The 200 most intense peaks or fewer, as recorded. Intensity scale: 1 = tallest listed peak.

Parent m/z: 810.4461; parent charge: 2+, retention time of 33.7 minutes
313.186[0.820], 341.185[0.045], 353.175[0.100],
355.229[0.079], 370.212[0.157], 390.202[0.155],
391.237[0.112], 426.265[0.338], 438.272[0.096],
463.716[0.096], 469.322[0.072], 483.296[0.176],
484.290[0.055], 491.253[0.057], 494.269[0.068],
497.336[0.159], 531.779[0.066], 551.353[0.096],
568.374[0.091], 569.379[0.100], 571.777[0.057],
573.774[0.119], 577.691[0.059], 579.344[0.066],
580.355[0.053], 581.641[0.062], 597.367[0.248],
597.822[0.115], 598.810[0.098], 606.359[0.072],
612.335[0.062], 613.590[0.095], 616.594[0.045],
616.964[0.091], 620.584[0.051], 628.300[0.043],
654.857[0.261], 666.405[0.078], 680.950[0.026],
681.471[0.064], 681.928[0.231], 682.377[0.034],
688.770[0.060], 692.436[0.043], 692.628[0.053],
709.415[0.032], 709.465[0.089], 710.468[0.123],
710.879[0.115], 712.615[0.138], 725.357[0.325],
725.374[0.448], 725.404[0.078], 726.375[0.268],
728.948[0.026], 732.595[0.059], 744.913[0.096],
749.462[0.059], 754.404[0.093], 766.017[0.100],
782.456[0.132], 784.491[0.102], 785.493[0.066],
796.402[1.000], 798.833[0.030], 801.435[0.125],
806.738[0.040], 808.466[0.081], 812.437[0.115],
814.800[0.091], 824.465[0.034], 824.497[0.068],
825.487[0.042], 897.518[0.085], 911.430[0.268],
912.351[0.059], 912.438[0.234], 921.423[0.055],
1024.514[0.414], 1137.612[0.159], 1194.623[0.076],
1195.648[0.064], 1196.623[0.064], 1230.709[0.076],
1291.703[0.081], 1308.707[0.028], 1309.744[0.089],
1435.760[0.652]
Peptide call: LAQLGLLDAPHTSAGR, probability 99%
Elemental formula: C70H118N22O22 | Mass error: -0.9 ppm | Intensity explained: 49% | Protein match: Heat-inducible transcription repressor HrcA (hrcA, B8GXP3) | Taxon: Caulobacter vibrioides | Observed mass: 1618.878 Da | Termini: one end was not made by the enzyme | Order not fixed by the main ion series: L1-A2, P10-H11, S13-R16
Interpreted peaks: 796.40: y8 | 313.19: b3 | 1435.76: y14 | 725.37: y7 | 1024.51: y10 | 426.27: b4 | 726.38: y7 13C | 911.43: y9 | 912.44: y9 13C | 483.30: b5 | 1137.61: y11 | 390.20: y4 | 801.44: precursor-H2O++ | 597.82: y12++ | 744.91: y15-H2O++ | 709.47: b7 | 1194.62: y12 | 824.50: b8 | 579.34: b6-NH3 | 491.25: y5 | 692.44: b7-NH3

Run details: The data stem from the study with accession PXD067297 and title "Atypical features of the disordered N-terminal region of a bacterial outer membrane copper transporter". The origin of the sample is Caulobacter vibrioides NA1000. Recorded for this sample: strain: NA1000; medium: PYE. The protease used was trypsin. Which instrument? timsTOF Pro.